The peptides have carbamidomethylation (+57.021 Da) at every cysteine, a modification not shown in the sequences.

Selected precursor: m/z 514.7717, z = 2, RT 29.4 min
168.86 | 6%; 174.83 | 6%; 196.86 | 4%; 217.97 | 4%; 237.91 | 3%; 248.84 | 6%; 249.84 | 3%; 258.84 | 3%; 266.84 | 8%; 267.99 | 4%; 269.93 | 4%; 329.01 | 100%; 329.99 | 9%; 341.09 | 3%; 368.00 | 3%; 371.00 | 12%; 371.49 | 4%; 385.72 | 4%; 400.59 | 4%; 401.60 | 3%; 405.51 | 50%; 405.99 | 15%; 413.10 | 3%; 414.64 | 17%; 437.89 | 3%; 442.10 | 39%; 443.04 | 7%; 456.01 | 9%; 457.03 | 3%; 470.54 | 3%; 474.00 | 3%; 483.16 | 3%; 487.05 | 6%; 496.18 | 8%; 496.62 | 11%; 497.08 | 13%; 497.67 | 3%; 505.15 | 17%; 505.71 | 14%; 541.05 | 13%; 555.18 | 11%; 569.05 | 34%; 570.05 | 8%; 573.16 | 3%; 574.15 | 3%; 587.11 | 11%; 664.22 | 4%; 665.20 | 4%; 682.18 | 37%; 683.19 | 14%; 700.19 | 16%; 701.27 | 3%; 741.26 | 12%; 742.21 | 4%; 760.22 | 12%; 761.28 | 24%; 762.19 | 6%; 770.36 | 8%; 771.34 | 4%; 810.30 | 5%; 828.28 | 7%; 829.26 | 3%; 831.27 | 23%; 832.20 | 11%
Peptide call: EESQILPGR
Assignment confidence: 0.99
Mods: none
Share of listed intensity explained: 43%
Bond coverage: 4 of 8
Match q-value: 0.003
Observed mass: 1027.529 Da
Ion assignments: y3 = 329.01, y4 = 442.10, b6-H2O = 682.18, b5-H2O = 569.05, b6 = 700.19, prec-H2O^2 = 505.71, b5 = 587.11, y5 = 555.18, b4-H2O = 456.01, y7 = 770.36, y4 13C = 443.04, y7 13C = 771.34, b4 = 474.00, b6 13C = 701.27

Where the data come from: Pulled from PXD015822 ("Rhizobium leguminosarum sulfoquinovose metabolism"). This sample is of Rhizobium cf. leguminosarum origin. Conditions of this sample: material: whole cell lysate; treatment: sulfoquinovose. Proteolytic enzyme: trypsin. Fragmentation: CID; instrument: LTQ Orbitrap Elite. Fragments were measured at unit resolution, so match them within 0.5 m/z.